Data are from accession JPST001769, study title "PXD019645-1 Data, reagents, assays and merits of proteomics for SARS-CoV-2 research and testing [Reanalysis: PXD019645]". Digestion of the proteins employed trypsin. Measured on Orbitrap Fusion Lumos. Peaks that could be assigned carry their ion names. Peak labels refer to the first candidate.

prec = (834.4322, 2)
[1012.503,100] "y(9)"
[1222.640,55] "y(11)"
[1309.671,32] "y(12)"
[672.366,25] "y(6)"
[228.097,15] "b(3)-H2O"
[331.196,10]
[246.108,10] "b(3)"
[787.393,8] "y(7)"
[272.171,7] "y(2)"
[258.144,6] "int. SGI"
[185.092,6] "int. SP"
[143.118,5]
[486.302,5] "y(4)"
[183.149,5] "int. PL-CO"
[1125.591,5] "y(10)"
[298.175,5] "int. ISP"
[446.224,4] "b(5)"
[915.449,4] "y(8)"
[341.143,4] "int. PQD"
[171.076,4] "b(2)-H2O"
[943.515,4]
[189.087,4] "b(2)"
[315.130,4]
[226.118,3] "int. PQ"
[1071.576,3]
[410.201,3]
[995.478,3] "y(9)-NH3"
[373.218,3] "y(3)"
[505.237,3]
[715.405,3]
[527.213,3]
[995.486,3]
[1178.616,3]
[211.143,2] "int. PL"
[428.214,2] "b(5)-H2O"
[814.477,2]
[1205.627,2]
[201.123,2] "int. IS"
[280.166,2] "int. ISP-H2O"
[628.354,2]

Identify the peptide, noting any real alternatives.
1) TSGISPLPQDGELTPR [firm, 99%]

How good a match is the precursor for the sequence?
-1.7 ppm, based on a calculated m/z of 834.4336.